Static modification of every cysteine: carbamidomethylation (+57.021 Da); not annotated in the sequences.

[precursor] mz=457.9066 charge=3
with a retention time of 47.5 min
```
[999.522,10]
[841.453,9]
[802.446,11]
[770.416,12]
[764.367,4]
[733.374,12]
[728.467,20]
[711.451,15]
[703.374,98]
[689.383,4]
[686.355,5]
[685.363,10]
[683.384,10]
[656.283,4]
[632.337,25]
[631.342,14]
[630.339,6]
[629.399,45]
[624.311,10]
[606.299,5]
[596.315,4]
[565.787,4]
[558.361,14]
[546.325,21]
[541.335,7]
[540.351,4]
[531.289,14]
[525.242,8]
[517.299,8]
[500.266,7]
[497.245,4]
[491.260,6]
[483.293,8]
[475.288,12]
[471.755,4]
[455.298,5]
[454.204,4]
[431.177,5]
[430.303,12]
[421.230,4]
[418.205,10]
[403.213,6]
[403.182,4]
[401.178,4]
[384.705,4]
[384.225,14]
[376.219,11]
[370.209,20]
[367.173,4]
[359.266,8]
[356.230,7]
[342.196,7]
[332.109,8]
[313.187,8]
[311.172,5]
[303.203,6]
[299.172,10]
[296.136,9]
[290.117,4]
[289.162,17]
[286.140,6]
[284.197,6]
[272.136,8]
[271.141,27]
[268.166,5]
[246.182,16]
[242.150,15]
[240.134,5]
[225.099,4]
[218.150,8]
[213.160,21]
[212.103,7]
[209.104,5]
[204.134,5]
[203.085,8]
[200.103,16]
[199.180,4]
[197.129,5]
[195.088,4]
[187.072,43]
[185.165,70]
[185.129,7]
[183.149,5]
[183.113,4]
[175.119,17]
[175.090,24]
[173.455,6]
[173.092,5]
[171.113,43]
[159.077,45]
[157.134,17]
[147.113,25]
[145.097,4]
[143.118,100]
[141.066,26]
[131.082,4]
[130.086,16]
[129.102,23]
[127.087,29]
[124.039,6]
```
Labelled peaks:
- 143.118: a2
- 171.113: b2
- 147.113: y1
- 129.102: y1-18
- 546.325: y6
- 130.086: y1-17
- 242.150: b3
- 770.416: y8
- 475.288: y5
- 376.219: y4
- 683.384: y7
- 999.522: y11
- 296.136: internal ASH
- 841.453: y9
- 218.150: y2
- 342.196: y7^2
- 500.266: y11^2
- 491.260: y11-18^2
- 686.355: p^2
- 471.755: y10^2
- 367.173: internal ASHA
- 421.230: y9^2
- 290.117: internal MGT
- 565.787: y12^2
Top hit: GLAMGTASHAVGTAK (prob. 99%)
Molecular formula: C57H98N18O19S; Mass error: +0.2 ppm; Observed mass: 1370.698 Da
Apparently also in the isolation window: LVATIENR, charge 2, m/z 458.27; its peaks: y1 175.119, b2 213.160, b3 284.197, y2 289.162, y3 418.205, y4 531.289, y5 632.337, y6 703.374, y7 802.446

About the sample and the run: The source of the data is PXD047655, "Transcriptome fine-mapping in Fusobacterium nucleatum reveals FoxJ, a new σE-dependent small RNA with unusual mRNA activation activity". Organism: Fusobacterium nucleatum subsp. nucleatum ATCC 23726. Experimental condition: strain: ATCC 23726; material: cells; genome: NZ_CP028109.1. Cleaved with trypsin. Acquired on Orbitrap Fusion with HCD.